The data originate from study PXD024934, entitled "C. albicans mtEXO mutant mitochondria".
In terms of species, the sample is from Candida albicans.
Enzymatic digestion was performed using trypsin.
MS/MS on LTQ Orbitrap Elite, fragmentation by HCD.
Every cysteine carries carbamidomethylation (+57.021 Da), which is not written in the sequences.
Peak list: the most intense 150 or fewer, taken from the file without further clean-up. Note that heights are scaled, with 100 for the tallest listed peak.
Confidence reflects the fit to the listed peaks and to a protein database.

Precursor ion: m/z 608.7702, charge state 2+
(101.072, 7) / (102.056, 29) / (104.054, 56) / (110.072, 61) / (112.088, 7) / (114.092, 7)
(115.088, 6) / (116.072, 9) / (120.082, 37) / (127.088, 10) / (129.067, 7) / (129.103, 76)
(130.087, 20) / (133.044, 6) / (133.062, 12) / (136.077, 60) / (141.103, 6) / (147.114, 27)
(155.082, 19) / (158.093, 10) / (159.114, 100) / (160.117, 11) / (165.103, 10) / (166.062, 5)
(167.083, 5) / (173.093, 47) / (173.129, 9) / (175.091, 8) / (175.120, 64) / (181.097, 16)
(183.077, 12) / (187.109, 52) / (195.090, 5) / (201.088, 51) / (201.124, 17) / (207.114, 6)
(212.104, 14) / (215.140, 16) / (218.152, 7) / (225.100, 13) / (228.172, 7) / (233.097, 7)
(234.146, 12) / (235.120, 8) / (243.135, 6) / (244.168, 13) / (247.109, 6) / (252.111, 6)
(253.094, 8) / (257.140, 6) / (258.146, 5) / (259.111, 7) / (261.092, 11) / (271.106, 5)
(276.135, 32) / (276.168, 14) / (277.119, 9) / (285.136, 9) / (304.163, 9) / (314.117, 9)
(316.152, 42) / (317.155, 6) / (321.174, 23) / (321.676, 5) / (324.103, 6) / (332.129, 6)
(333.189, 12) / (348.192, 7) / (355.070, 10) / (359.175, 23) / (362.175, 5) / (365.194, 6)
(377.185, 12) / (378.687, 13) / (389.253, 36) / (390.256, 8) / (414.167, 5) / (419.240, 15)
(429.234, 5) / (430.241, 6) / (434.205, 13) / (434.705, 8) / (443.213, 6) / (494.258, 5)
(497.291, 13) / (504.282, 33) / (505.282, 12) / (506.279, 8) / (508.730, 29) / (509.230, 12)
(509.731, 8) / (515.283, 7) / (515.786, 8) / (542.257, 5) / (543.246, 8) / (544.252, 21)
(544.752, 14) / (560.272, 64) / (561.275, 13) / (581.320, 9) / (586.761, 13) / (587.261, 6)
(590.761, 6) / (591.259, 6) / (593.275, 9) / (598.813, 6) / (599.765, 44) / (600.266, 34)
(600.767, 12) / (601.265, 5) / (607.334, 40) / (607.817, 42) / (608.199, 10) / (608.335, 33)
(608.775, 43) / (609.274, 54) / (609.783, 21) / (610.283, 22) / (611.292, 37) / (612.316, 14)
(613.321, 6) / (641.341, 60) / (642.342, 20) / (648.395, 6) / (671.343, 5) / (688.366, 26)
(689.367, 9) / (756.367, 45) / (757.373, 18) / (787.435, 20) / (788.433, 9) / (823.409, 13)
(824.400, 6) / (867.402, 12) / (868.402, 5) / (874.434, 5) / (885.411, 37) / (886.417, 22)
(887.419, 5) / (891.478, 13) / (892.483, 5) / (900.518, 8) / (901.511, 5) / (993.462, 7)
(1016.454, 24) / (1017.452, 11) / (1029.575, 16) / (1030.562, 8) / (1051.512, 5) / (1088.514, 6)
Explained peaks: {"175.120": "y1", "276.168": "y2", "389.253": "y3", "504.282": "y4", "641.341": "y5", "321.174": "y5²⁺", "756.367": "y6", "378.687": "y6²⁺", "885.411": "y7", "443.213": "y7²⁺", "1016.454": "y8", "508.730": "y8²⁺", "544.252": "y9²⁺", "201.088": "b2", "332.129": "b3", "158.093": "y1-NH3", "867.402": "y7-H2O", "434.205": "y7-H2O²⁺", "183.077": "b2-H2O", "314.117": "b3-H2O", "102.056": "a1", "173.093": "a2", "599.765": "parent-H2O²⁺", "104.054": "imm(M)", "110.072": "imm(H)", "112.088": "imm(R-NH3)", "321.676": "y5²⁺ iso1", "390.256": "y3 iso1", "434.705": "y7-H2O²⁺ iso1", "505.282": "y4 iso1", "509.230": "y8²⁺ iso1", "509.731": "y8²⁺ iso2", "544.752": "y9²⁺ iso1", "600.266": "parent-H2O²⁺ iso1", "600.767": "parent-H2O²⁺ iso2", "601.265": "parent-H2O²⁺ iso3", "642.342": "y5 iso1", "757.373": "y6 iso1", "868.402": "y7-H2O iso1", "886.417": "y7 iso1", "887.419": "y7 iso2", "1017.452": "y8 iso1"}
Putative peptide: EAMEDHDLTR
Posterior probability: 0.99
Modifications: none
Calculated mass: 1215.5190 Da
Error: +5.6 ppm
Explained intensity: 37%
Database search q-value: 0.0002
Protein match: RNA helicase (CAALFM_C301560WA, Q5AJA5)
Taxon: Candida albicans
Observed mass: 1215.526 Da
Probably mixed in: SVEIVKPDNSK, charge 2, m/z 608.34; its peaks: y1 147.114, b2 187.109, y2 234.146, b3 316.152, y3 348.192, b4 429.234, y5 560.272, y6 688.366, y7 787.435, y8 900.518